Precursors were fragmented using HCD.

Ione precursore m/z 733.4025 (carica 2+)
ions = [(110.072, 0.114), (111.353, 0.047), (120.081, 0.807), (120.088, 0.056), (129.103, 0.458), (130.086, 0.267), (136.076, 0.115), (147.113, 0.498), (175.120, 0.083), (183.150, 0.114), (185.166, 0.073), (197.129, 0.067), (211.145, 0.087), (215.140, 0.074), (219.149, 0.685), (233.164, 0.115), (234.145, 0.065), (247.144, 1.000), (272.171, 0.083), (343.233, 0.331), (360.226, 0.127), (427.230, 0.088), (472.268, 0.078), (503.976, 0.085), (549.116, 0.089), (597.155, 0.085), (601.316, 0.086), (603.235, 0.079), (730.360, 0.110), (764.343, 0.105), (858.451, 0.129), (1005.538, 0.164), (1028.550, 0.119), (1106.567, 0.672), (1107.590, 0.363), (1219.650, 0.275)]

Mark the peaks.
y1 at 147.113; y3 at 343.233; y4 at 472.268; y5 at 601.316; y6 at 730.360; y7 at 858.451; y9 at 1106.567; y10 at 1219.650; b2 at 247.144; b3 at 360.226; y1-H2O at 129.103; y1-NH3 at 130.086; a2 at 219.149; PV internal at 197.129; IT internal at 215.140; imm F at 120.081

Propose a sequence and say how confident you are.
VFITFKEEEPVK
Chance of being right: 0.99

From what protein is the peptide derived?
Heterogeneous nuclear ribonucleoprotein A/B (HNRNPAB, Q99729), residues 198 to 209.

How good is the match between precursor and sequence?
Error in ppm: +2.7 (calculated m/z 733.4005).